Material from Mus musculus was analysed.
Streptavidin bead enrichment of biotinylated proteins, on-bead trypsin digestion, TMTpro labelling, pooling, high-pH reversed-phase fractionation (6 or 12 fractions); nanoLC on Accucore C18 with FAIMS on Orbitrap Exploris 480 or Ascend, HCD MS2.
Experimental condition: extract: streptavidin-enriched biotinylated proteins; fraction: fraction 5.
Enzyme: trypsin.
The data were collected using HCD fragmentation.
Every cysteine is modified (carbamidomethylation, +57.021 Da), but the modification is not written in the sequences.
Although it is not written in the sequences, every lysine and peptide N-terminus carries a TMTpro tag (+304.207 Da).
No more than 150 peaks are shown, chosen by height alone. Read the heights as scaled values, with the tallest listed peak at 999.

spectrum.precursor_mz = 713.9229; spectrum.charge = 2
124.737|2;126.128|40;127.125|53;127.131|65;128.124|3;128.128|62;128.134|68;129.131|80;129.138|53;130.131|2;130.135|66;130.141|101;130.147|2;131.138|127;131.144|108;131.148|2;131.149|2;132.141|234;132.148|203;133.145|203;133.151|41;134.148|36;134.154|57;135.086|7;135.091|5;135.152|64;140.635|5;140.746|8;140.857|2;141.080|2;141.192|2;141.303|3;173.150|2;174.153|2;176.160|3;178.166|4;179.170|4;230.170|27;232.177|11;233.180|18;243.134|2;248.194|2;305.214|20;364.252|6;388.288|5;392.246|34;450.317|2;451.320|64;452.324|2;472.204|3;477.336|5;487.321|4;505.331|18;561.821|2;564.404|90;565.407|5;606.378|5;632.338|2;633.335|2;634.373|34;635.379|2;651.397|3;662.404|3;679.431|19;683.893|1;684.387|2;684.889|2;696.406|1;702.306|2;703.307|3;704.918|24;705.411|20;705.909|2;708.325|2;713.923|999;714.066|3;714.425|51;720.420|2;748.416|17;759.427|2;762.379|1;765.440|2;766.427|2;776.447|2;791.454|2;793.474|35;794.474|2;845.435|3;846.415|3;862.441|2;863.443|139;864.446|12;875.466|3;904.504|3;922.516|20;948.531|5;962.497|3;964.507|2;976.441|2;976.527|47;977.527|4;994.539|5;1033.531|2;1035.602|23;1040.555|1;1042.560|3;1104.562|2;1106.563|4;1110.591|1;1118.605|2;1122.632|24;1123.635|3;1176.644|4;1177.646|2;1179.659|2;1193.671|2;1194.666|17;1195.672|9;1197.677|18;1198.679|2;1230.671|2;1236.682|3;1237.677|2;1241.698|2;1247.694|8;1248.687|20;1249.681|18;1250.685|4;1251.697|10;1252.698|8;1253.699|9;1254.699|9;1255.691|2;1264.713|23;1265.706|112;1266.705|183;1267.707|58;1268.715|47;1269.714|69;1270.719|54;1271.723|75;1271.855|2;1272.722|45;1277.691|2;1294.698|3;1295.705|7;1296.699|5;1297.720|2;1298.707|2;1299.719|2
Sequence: VTENDLK
Confidence: 90%
Modified residues: only the fixed ones
Theoretical neutral mass: 1425.8324 Da
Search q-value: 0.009
Protein: Predicted gene 5591 (Gm5591, Q8CDK1)
Protein's organism: Mus musculus
Neutral mass: 1425.831 Da
Fragment annotation:
713.92: precursor^2+
132.14: reporter
132.15: reporter
133.15: reporter
863.44: b5
131.14: reporter
131.14: reporter
130.14: reporter
564.40: y2
129.13: reporter
128.13: reporter
130.14: reporter
127.13: reporter
451.32: y1
135.15: reporter
128.13: reporter
134.15: reporter
129.14: reporter
127.13: reporter
714.43: precursor^2+ isotope
976.53: b6
133.15: reporter
126.13: reporter
134.15: reporter
793.47: y4
634.37: b3
704.92: precursor-18^2+
922.52: y5
305.21: cleaved tag
705.41: precursor-17^2+
679.43: y3
505.33: b2
748.42: b4
864.45: b5 isotope
565.41: y2 isotope
948.53: a6
606.38: a3
477.34: a2
977.53: b6 isotope
487.32: b2-18
904.50: y5-18
662.40: y3-17
472.20: int. ENDL
845.44: b5-18
846.42: b5-17
128.12: reporter
635.38: b3 isotope
130.13: reporter
452.32: y1 isotope
705.91: precursor-17^2+ isotope
131.15: reporter
720.42: a4
776.45: y4-17
794.47: y4 isotope
131.15: reporter
130.15: reporter